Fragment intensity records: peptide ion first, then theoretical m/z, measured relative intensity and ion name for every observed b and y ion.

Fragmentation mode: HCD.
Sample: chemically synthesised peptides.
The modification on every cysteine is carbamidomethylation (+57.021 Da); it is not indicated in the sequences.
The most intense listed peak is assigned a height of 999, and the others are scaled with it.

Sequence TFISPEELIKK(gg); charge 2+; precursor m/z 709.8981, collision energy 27
249.123 839 b2
261.156 110 y1
362.207 250 b3
389.251 260 y2
449.239 240 b4
485.782 440 y7++
502.335 80 y3
529.298 200 y8++
546.292 10 b5
585.840 110 y9++
615.419 70 y4
659.374 20 y10++
675.335 10 b6
744.461 70 y5
804.377 20 b7
873.504 60 y6
917.461 40 b8
970.557 999 y7
1030.546 40 b9
1057.589 849 y8
1158.641 10 b10
1170.673 370 y9

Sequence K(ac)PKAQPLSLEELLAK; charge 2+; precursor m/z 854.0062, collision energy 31
147.113 270 y1
218.150 350 y2
268.166 599 b2
331.234 230 y3
396.261 250 b3
444.318 190 y4
446.766 70 b8++
467.298 70 b4
567.830 340 b10++
573.361 90 y5
595.356 509 b5
632.351 999 b11++
688.893 240 b12++
702.403 60 y6
720.427 480 y13++
768.953 500 y14++
805.493 70 b7
892.525 60 b8
902.519 70 y8
1005.609 80 b9
1112.656 829 y10
1134.652 100 b10
1263.694 210 b11
1311.752 260 y12
1376.778 200 b12
1439.847 320 y13
1489.862 100 b13

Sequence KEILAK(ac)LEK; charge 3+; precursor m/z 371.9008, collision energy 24
147.113 180 y1
195.123 30 y3++
258.145 380 b2
276.155 150 y2
280.176 50 y4++
315.695 60 y5++
371.229 999 b3
372.237 360 y6++
389.239 350 y3
484.313 260 b4
555.350 120 b5
559.345 370 y4
630.382 290 y5
725.456 70 b6

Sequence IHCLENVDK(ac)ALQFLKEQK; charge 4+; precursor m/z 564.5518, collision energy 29
147.113 120 y1
251.150 170 b2
275.171 90 y2
327.157 30 b5++
384.179 100 b6++
404.214 30 y3
411.181 190 b3
425.587 110 y10+++
460.764 90 y7++
463.929 120 y11+++
517.306 290 y8++
524.265 230 b4
532.309 130 y4
552.824 460 y9++
637.877 360 y10++
653.308 250 b5
695.390 999 y11++
744.925 130 y12++
767.350 609 b6
792.461 200 y6
801.946 120 y13++
866.419 40 b7
920.520 100 y7
981.446 90 b8
1033.604 110 y8
1104.641 90 y9

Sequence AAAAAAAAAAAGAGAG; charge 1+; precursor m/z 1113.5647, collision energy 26
214.119 20 b3
285.156 60 b4
356.193 170 b5
427.230 360 b6
474.231 40 y7
498.267 619 b7
545.268 40 y8
569.304 849 b8
616.305 30 y9
640.341 999 b9
687.342 20 y10
711.378 799 b10
782.416 300 b11
839.437 370 b12
910.474 120 b13
967.496 140 b14
1038.533 60 b15

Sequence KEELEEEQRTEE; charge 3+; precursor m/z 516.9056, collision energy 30
148.060 999 y1
258.145 140 b2
277.103 40 y2
315.161 60 b5++
331.659 50 y5++
378.151 60 y3
379.682 30 b6++
387.187 290 b3
396.180 40 y6++
444.203 20 b7++
460.701 20 y7++
500.271 579 b4
534.252 340 y4
586.283 190 b9++
629.314 480 b5
636.807 170 b10++
646.286 30 y10++
662.310 559 y5
701.328 589 b11++
758.357 290 b6
791.353 240 y6
887.399 60 b7
920.396 110 y7
1015.458 20 b8